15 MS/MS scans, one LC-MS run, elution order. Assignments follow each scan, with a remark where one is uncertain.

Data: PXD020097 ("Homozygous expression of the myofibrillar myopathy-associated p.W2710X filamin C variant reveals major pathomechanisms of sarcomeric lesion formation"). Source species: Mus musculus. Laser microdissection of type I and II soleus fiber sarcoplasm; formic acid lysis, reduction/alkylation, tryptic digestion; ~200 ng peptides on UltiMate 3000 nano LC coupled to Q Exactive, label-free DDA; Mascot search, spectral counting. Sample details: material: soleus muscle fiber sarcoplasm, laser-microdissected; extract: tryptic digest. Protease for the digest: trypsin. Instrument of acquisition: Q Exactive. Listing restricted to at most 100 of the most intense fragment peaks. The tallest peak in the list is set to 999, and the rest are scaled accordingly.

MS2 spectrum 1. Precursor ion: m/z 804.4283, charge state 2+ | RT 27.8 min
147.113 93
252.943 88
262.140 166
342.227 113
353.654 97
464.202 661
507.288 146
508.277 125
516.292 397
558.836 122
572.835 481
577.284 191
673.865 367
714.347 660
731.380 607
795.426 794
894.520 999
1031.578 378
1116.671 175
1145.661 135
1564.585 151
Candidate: (cam)-RKPLNIDHLSDDK
Confidence in the match: tentative, 60%
Next best: RK(cam)PLNIDHLSDDK (speculative, 10%)
These differ only in where the modification sits.
Interpreted peaks, assuming the first: 147.11 -> y1 +K, 262.14 -> y2 +D, 464.20 -> y4 +SD, 577.28 -> y5 +L, 714.35 -> y6 +H, 342.23 -> b2 +(cam)-RK, 894.52 -> b7, 1031.58 -> b8 +H, 516.29 -> b8++, 572.84 -> b9++ +L, 673.87 -> b11++ +SD, 731.38 -> b12++ +D, 507.29 -> b8-H2O++, 795.43 -> prec-H2O++

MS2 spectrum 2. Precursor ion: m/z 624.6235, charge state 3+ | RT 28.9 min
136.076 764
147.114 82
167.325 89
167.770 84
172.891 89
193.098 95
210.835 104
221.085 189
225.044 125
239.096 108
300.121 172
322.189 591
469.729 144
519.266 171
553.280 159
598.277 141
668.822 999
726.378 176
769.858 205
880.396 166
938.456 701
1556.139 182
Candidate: IGYSDPSDVPDKH(cam)C(cam)PK
Confidence in the match: tentative, 40%
Interpreted peaks: 147.11 -> y1 +K, 598.28 -> y4 +H(cam)C(cam)P, 726.38 -> y5 +K, 938.46 -> y7 +PD, 469.73 -> y7++, 519.27 -> y8++ +V, 668.82 -> y11++ +PSD, 769.86 -> y13++ +SD, 300.12 -> int(SDP), 136.08 -> Y immonium

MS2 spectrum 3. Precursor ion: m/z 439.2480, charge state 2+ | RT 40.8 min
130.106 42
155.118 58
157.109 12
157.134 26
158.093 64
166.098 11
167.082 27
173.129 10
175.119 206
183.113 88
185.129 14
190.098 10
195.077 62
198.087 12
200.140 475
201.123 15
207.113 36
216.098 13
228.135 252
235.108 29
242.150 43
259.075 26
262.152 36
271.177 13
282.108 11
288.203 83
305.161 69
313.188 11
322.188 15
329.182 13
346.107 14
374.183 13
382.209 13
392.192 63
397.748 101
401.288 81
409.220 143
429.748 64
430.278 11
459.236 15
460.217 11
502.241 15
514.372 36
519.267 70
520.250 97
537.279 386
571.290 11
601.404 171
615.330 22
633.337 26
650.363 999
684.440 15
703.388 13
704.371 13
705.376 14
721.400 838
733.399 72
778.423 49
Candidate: (cam)-VAIQSFR
Confidence in the match: fair, 75%
Interpreted peaks: 175.12 -> y1 +R, 322.19 -> y2 +F, 409.22 -> y3 +S, 537.28 -> y4 +Q, 650.36 -> y5 +I, 721.40 -> y6 +A, 228.14 -> b2 +(cam)-VA, 157.11 -> y1-H2O, 158.09 -> y1-NH3, 305.16 -> y2-NH3, 392.19 -> y3-NH3, 519.27 -> y4-H2O, 520.25 -> y4-NH3, 633.34 -> y5-NH3, 704.37 -> y6-NH3, 200.14 -> a2, 157.13 -> int(AI-CO), 185.13 -> int(AI), 198.09 -> int(QS-H2O), 207.11 -> int(SF-CO), 216.10 -> int(QS), 235.11 -> int(SF), 242.15 -> int(IQ), 313.19 -> int(AIQ), 329.18 -> int(IQS)

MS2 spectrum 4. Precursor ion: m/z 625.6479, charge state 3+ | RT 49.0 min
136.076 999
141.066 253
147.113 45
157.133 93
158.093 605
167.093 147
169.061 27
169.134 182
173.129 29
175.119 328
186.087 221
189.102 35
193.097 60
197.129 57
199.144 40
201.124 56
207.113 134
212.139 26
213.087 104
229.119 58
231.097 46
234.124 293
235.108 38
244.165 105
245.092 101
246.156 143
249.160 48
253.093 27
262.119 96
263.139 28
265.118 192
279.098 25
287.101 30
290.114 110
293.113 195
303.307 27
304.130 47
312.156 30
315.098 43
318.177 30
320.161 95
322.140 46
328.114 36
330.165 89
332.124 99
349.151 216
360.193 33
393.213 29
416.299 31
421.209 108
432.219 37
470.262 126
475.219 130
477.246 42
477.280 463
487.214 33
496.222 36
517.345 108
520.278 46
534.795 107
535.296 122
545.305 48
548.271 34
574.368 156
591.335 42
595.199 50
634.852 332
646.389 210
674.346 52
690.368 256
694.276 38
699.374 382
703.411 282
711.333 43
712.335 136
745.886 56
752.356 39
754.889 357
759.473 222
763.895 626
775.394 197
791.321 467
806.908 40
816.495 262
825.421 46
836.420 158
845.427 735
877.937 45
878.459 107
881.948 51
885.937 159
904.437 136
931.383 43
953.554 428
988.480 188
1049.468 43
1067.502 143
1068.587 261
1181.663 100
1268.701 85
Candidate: NAYEESLDH(cam)LETLKR
Confidence in the match: tentative, 60%
Next best: NAYEESLDHLE(cam)TLKR (speculative, 10%)
These differ only in where the modification sits.
Interpreted peaks, assuming the first: 175.12 -> y1 +R, 416.30 -> y3 +LK, 517.35 -> y4 +T, 646.39 -> y5 +E, 759.47 -> y6 +L, 953.55 -> y7 +H(cam), 477.28 -> y7++, 1068.59 -> y8 +D, 534.80 -> y8++, 1181.66 -> y9 +L, 591.34 -> y9++, 1268.70 -> y10 +S, 634.85 -> y10++, 699.37 -> y11++ +E, 763.90 -> y12++ +E, 845.43 -> y13++ +Y, 186.09 -> b2 +NA, 349.15 -> b3 +Y, 690.37 -> y11-H2O++, 754.89 -> y12-H2O++, 836.42 -> y13-H2O++, 169.06 -> b2-NH3, 332.12 -> b3-NH3, 158.09 -> a2, 173.13 -> int(SL-CO), 201.12 -> int(SL), 207.11 -> int(AY-CO), 213.09 -> int(ET-H2O), 229.12 -> int(LD), 231.10 -> int(ET), 235.11 -> int(AY), 265.12 -> int(YE-CO), 293.11 -> int(YE), 312.16 -> int(ESL-H2O), 330.17 -> int(ESL), 136.08 -> Y immonium, 535.30 -> y8++ isotope

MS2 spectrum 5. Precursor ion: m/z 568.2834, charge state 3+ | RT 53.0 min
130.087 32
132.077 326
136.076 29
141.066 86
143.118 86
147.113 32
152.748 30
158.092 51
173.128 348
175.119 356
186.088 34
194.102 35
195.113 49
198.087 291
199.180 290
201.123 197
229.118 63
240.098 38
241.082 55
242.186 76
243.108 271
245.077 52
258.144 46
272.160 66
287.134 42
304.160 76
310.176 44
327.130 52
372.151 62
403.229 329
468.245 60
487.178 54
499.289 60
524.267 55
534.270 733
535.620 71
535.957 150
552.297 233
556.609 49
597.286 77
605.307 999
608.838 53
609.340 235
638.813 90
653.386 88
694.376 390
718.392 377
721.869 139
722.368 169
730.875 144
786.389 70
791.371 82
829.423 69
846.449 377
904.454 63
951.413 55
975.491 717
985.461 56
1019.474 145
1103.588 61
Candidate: (cam)-GQEDLKEQLAMVER
Confidence in the match: fair, 75%
Interpreted peaks: 175.12 -> y1 +R, 304.16 -> y2 +E, 403.23 -> y3 +V, 534.27 -> y4 +M, 605.31 -> y5 +A, 718.39 -> y6 +L, 846.45 -> y7 +Q, 975.49 -> y8 +E, 1103.59 -> y9 +K, 552.30 -> y9++, 608.84 -> y10++ +L, 730.88 -> y12++ +ED, 243.11 -> b2 +(cam)-GQ, 372.15 -> b3 +E, 487.18 -> b4 +D, 985.46 -> b8, 158.09 -> y1-NH3, 287.13 -> y2-NH3, 829.42 -> y7-NH3, 721.87 -> y12-H2O++, 786.39 -> y13-NH3++, 201.12 -> int(DL-CO), 229.12 -> int(DL), 242.19 -> int(LK), 245.08 -> int(ED), 258.14 -> int(KE), 499.29 -> int(LKEQ), 722.37 -> y12-H2O++ isotope

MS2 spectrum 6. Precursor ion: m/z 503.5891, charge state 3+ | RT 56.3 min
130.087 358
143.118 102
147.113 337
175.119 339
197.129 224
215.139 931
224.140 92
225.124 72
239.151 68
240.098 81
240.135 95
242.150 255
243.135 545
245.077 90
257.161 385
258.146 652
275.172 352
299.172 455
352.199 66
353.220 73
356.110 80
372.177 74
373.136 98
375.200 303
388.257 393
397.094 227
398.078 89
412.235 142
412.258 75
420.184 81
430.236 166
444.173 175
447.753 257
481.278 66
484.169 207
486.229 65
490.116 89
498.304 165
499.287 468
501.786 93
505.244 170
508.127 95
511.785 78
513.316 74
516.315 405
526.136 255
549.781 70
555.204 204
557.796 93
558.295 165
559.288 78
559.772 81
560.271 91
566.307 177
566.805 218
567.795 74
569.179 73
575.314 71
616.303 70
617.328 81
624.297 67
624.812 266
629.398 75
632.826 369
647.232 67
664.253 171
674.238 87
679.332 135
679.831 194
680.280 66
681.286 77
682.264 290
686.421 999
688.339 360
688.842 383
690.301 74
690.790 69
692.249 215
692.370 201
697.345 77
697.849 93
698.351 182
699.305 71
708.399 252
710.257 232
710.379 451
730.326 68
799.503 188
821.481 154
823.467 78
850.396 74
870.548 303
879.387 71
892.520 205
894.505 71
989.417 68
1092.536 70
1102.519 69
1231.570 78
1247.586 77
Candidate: no confident match

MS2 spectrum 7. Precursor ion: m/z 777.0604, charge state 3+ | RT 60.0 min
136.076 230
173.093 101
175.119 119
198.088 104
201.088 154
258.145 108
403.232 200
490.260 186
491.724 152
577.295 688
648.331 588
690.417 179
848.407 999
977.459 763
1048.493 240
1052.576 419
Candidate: KTLAYLFSGAQTAEAEASSGGAAK
Confidence in the match: good, 90%
Interpreted peaks: 403.23 -> y5, 490.26 -> y6 +S, 577.30 -> y7 +S, 648.33 -> y8 +A, 848.41 -> y10 +AE, 977.46 -> y11 +E, 1048.49 -> y12 +A, 690.42 -> b6, 1052.58 -> b10, 173.09 -> int(TA), 201.09 -> int(AE), 136.08 -> Y immonium

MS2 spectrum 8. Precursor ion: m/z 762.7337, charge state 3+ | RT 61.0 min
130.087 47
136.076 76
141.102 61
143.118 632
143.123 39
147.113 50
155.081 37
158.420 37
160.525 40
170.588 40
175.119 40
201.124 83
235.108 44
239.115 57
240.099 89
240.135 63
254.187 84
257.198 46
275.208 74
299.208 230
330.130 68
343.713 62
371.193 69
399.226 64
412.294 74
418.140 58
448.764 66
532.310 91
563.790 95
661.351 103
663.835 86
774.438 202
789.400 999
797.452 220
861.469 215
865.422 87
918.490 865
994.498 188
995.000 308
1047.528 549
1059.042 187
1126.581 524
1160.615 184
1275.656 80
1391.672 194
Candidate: (cam)-IKLEQQVDDLEGSLEQEKK
Confidence in the match: fair, 70%
Interpreted peaks: 147.11 -> y1 +K, 275.21 -> y2 +K, 532.31 -> y4 +QE, 661.35 -> y5 +E, 774.44 -> y6 +L, 861.47 -> y7 +S, 918.49 -> y8 +G, 1047.53 -> y9 +E, 1160.62 -> y10 +L, 1275.66 -> y11 +D, 994.50 -> y17++, 299.21 -> b2 +(cam)-IK, 412.29 -> b3 +L, 797.45 -> b6 +EQQ, 399.23 -> b6++, 448.76 -> b7++ +V, 1126.58 -> b9 +DD, 563.79 -> b9++, 130.09 -> y1-NH3, 257.20 -> y2-H2O, 141.10 -> b2-H2O++, 143.12 -> a1, 201.12 -> int(SL), 330.13 -> int(VDD), 371.19 -> int(LEQ), 995.00 -> y17++ isotope

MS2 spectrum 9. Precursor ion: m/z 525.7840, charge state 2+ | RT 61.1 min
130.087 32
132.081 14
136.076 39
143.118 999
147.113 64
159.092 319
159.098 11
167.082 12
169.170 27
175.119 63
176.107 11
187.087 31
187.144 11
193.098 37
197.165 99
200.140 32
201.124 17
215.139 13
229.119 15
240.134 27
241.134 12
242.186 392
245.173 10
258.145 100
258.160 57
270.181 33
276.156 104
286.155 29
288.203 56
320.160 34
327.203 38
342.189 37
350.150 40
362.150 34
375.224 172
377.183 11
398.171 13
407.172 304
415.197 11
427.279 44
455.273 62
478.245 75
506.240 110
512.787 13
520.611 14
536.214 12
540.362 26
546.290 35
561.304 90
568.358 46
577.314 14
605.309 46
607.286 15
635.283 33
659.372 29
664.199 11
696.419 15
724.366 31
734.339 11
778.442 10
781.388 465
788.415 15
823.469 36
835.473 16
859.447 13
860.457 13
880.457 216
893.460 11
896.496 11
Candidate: (cam)-IVGYWVEK
Confidence in the match: good, 90%
Interpreted peaks: 147.11 -> y1 +K, 276.16 -> y2 +E, 375.22 -> y3 +V, 561.30 -> y4 +W, 724.37 -> y5 +Y, 781.39 -> y6 +G, 880.46 -> y7 +V, 270.18 -> b2 +(cam)-IV, 327.20 -> b3 +G, 130.09 -> y1-NH3, 258.15 -> y2-H2O, 143.12 -> a1, 242.19 -> a2, 201.12 -> int(VE-CO), 229.12 -> int(VE), 258.16 -> int(WV-CO), 286.16 -> int(WV), 320.16 -> int(VGY), 350.15 -> int(YW), 407.17 -> int(GYW), 415.20 -> int(WVE), 506.24 -> int(VGYW), 136.08 -> Y immonium, 159.09 -> W immonium

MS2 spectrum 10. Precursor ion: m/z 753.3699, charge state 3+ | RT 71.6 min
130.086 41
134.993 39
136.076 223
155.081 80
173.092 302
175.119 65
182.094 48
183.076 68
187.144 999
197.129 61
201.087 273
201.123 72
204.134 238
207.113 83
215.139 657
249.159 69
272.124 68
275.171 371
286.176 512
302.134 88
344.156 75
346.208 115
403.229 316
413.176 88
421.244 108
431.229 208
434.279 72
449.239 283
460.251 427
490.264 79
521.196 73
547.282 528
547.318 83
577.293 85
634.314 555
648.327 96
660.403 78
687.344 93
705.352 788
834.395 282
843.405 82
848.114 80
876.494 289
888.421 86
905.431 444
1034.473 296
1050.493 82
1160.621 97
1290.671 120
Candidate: unassigned

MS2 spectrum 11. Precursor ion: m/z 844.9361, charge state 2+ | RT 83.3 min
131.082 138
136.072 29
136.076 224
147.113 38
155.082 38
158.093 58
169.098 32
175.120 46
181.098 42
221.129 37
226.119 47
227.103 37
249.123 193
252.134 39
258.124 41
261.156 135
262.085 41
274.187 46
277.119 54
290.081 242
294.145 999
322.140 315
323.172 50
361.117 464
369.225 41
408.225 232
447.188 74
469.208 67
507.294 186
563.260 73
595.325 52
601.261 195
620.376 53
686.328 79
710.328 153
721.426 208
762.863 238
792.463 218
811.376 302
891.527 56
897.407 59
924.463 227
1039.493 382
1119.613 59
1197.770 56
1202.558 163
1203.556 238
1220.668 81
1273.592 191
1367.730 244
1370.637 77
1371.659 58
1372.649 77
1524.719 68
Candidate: (cam)-TYFTNNVATLVFNK
Confidence in the match: fair, 65%
Interpreted peaks: 147.11 -> y1 +K, 261.16 -> y2 +N, 408.23 -> y3 +F, 507.29 -> y4 +V, 620.38 -> y5 +L, 721.43 -> y6 +T, 792.46 -> y7 +A, 891.53 -> y8 +V, 1119.61 -> y10 +NN, 1220.67 -> y11 +T, 1367.73 -> y12 +F, 322.14 -> b2 +(cam)-TY, 469.21 -> b3 +F, 897.41 -> b7, 131.08 -> a1, 294.15 -> a2, 221.13 -> int(FT-CO), 249.12 -> int(FT), 136.08 -> Y immonium

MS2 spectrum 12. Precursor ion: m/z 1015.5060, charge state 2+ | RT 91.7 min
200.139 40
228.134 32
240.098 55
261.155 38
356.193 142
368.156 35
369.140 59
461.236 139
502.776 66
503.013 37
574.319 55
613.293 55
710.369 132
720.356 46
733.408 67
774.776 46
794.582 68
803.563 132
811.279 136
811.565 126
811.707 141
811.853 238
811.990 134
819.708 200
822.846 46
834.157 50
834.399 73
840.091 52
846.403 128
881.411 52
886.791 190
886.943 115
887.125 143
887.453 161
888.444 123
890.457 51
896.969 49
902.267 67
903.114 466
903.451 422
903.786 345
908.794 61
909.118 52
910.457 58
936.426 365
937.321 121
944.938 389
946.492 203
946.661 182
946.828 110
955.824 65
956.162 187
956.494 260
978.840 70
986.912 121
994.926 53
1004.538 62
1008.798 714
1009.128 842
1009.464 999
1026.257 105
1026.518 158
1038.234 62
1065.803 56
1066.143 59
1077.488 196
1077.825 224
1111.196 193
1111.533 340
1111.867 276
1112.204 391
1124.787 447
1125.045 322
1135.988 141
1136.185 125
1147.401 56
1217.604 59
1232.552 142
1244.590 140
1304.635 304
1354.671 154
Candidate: NLQQEISDLTE(cam)QIAEGGK
Confidence in the match: tentative, 40%
Interpreted peaks: 261.16 -> y3 +GGK, 461.24 -> y5 +AE, 574.32 -> y6 +I, 888.44 -> y8 +E(cam)Q, 1217.60 -> y11 +DLT, 1304.64 -> y12 +S, 228.13 -> b2 +NL, 356.19 -> b3 +Q, 613.29 -> b5 +QE, 200.14 -> a2

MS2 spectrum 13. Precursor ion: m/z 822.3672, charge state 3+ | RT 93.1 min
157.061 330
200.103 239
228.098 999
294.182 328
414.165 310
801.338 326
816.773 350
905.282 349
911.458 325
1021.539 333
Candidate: (fo)-AGAEGSSNVFSM(ox)FDQTQIQEFK
Confidence in the match: tentative, 40%
Interpreted peaks: 294.18 -> y2 +FK, 1021.54 -> y8, 157.06 -> b2 +(fo)-AG, 228.10 -> b3 +A, 414.17 -> b5 +EG, 801.34 -> b9, 200.10 -> a3

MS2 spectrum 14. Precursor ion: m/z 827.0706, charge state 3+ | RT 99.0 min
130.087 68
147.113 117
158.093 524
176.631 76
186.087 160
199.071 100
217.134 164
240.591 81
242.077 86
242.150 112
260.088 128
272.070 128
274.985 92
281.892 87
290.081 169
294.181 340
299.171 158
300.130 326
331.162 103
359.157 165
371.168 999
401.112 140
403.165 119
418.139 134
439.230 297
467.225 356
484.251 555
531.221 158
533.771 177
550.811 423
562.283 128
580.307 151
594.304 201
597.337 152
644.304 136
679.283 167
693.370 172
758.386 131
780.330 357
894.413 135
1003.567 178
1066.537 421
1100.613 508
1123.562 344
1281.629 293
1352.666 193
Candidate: (cam)-GANALLQC(cam)EIAGTGPFEVNWFK
Confidence in the match: fair, 70%
Interpreted peaks: 147.11 -> y1 +K, 294.18 -> y2 +F, 594.30 -> y4 +NW, 693.37 -> y5 +V, 1066.54 -> y8 +PFE, 533.77 -> y8++, 1123.56 -> y9 +G, 562.28 -> y9++, 1281.63 -> y11 +GT, 1352.67 -> y12 +A, 186.09 -> b2 +(cam)-GA, 300.13 -> b3 +N, 371.17 -> b4 +A, 484.25 -> b5 +L, 597.34 -> b6 +L, 130.09 -> y1-NH3, 467.23 -> b5-NH3, 580.31 -> b6-NH3, 158.09 -> a2, 242.15 -> int(LQ), 272.07 -> int(C(cam)E-H2O), 290.08 -> int(C(cam)E), 299.17 -> int(NAL), 403.17 -> int(C(cam)EI), 418.14 -> int(QC(cam)E), 531.22 -> int(LQC(cam)E)

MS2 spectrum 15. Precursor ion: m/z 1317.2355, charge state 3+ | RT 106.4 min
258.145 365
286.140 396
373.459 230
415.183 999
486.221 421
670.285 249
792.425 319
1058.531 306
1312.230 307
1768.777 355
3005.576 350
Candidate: (cam)-VEEAFEEEEFHEVQEYFEEEEFHEVEEFIR
Confidence in the match: tentative, 40%
Interpreted peaks: 792.43 -> y6, 1058.53 -> y8 +HE, 286.14 -> b2 +(cam)-VE, 415.18 -> b3 +E, 486.22 -> b4 +A, 258.15 -> a2